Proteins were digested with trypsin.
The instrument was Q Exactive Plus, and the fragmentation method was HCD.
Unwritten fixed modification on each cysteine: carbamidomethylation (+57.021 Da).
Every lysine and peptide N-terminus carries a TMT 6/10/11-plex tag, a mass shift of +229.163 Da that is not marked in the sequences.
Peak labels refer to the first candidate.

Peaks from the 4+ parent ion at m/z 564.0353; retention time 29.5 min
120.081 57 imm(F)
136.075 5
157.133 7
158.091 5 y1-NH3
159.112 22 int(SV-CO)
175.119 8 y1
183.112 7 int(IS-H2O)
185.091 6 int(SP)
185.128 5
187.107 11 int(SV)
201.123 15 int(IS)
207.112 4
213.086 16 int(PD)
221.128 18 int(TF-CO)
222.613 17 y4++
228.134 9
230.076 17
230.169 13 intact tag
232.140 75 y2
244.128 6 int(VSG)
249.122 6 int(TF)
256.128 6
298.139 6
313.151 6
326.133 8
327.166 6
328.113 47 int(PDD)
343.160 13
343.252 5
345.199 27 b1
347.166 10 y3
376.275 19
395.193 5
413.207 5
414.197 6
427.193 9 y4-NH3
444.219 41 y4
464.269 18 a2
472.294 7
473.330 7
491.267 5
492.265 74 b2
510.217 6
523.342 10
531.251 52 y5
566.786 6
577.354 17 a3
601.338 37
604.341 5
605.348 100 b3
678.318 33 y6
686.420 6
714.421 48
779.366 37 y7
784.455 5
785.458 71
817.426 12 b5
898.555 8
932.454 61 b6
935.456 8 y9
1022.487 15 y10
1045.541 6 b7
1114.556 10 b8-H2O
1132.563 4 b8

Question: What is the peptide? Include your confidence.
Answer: DFLPDDISVSGVTFSPDGR
Posterior probability: 0.99

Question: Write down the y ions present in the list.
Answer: y1, y2, y3, y4, y5, y6, y7, y9 and y10.

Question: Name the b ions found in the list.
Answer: b1, b2, b3, b5, b6, b7 and b8.